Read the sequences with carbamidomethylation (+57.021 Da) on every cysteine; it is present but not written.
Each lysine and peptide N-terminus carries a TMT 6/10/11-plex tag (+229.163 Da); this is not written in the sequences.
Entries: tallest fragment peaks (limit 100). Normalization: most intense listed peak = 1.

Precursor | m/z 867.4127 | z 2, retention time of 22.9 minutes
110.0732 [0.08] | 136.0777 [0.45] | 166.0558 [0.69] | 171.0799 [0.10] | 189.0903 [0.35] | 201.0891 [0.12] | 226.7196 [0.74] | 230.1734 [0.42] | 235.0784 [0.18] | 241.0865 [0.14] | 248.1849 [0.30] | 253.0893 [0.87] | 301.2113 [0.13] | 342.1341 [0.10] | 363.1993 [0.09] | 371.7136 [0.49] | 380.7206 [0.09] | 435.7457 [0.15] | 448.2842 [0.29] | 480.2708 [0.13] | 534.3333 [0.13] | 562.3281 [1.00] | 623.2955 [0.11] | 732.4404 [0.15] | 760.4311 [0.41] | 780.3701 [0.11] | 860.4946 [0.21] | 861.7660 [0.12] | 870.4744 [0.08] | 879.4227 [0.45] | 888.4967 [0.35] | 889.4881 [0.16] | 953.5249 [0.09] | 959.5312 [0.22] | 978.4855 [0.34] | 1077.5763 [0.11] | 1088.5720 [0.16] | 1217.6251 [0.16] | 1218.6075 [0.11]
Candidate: AFNPTQAEETYSM(ox) (0.99)
Modifications: oxidation on M13
Organism: Arabidopsis thaliana
Precursor neutral mass: 1732.811 Da
Order not shown by the fragments: P4-T5, T10-Y11
Labelled peaks:
m/z 136.0777: Y immonium
m/z 166.0558: y1+
m/z 189.0903: y2-CH4SO+
m/z 201.0891: AE internal
m/z 230.1734: whole tag
m/z 235.0784: y2-H2O+
m/z 253.0893: y2+
m/z 301.2113: b1+
m/z 448.2842: b2+
m/z 534.3333: a3+
m/z 562.3281: b3+
m/z 732.4404: a5+
m/z 760.4311: b5+
m/z 860.4946: a6+
m/z 870.4744: b6-H2O+
m/z 888.4967: b6+
m/z 889.4881: b6+ M+1
m/z 959.5312: b7+
m/z 1088.5720: b8+
m/z 1217.6251: b9+

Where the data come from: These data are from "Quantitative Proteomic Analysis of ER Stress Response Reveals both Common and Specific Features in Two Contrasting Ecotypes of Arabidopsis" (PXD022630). The sample under study is from Arabidopsis thaliana. Conditions of this sample: material: whole seedlings. Protein cleavage by trypsin. Instrument: Q Exactive, HCD.